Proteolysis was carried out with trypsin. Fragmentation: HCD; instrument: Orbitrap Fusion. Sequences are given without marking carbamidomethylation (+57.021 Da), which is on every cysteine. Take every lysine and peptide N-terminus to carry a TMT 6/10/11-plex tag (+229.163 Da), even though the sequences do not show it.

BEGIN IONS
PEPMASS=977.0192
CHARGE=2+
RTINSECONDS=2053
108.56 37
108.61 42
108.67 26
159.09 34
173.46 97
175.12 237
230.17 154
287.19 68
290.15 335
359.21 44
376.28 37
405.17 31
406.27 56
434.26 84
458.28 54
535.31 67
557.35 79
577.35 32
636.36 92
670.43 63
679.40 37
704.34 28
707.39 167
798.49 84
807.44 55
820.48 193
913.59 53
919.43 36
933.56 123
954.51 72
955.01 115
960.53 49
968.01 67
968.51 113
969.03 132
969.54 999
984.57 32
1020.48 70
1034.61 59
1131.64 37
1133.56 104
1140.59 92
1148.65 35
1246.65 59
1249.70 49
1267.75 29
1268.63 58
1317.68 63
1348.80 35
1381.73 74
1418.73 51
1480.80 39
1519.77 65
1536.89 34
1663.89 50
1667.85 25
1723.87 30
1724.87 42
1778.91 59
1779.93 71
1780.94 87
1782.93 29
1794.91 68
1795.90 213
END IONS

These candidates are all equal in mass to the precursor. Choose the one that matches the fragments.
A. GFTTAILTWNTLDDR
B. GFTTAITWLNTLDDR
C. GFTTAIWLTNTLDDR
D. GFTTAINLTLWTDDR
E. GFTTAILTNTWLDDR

Choose E, GFTTAILTNTWLDDR. Count the b and y ions that match: 20 for A, 16 for B, 16 for C, 17 for D and 23 for E.

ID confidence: 99%
Matched peaks: 159.09 is imm. W | 175.12 is y1 | 230.17 is intact tag | 287.19 is b1 | 290.15 is y2 | 405.17 is y3 | 406.27 is a2 | 434.26 is b2 | 535.31 is b3 | 636.36 is b4 | 679.40 is a5 | 704.34 is y5 | 707.39 is b5 | 820.48 is b6 | 919.43 is y7 | 933.56 is b7 | 968.01 is p-H2O 2+ | 968.51 is p-NH3 2+ | 1020.48 is y8 | 1034.61 is b8 | 1133.56 is y9 | 1148.65 is b9 | 1246.65 is y10 | 1249.70 is b10 | 1317.68 is y11 | 1418.73 is y12 | 1519.77 is y13 | 1663.89 is b13 | 1778.91 is b14